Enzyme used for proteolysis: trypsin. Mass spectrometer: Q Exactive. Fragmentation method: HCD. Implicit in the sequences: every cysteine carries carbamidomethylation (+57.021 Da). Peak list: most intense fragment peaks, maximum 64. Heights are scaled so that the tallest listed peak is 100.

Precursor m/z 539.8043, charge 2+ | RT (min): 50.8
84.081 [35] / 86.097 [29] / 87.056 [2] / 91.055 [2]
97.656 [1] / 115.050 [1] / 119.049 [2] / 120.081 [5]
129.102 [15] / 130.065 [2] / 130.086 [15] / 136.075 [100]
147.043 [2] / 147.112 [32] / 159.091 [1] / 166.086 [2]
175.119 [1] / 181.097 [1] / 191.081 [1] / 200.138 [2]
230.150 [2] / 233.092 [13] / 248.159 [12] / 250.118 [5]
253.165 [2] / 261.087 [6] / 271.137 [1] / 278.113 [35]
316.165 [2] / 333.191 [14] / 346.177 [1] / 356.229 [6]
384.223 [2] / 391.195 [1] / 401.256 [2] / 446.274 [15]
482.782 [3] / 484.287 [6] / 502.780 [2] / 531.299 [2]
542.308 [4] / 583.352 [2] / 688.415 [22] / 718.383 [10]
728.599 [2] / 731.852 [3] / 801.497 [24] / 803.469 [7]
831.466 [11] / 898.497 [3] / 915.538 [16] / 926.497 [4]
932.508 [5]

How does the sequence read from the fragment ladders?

The 2+ precursor ion, m/z 539.8043, has neutral mass 1077.594 Da.

Stepping through the y ions from the C-terminus, beginning from water plus a proton (19.018):
y1 147.112: +128.094 = K
y2 333.191: +186.079 = W
y3 446.274: +113.083 = L/I
y ion 688.415: +242.141 = a gap that could be E + L/I, or K + N
y ion 801.497: +113.082 = L/I
y ion 915.538: +114.041 = N
Difference between MH+ and the last y ion: 163.06 = Y

b series from the N-terminal end, starting value H+ (1.007):
b2 278.113: +277.106 = a gap that could be N + Y
b3 391.195: +113.082 = L/I
b ion 932.508: +541.313 = an open gap
End of the b ladder to MH+ - H2O: 128.08 = K

Sequence with mass gaps: YNL<242.141>LWK. Mass does not tell L from I, so L stands for either.

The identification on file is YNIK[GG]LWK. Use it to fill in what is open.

242.141 = K[GG] (calculated 242.138)
Peptide mass: 1077.597 Da (calculated).

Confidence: 99%
Peak labels: 136.075: immonium Y; 278.113: b2; 84.081: immonium K-NH3; 147.112: y1; 86.097: immonium L/I; 801.497: y5; 688.415: y4; 915.538: y6; 446.274: y3; 129.102: y1-H2O; 130.086: y1-NH3; 333.191: y2; 261.087: b2-NH3; 356.229: int IK[GG]; 250.118: a2; 932.508: b6; 542.308: int K[GG]LW; 316.165: y2-NH3; 401.256: y5(2+); 531.299: precursor-NH3(2+); 583.352: int NIK[GG]L; 87.056: immonium N; 159.091: immonium W; 391.195: b3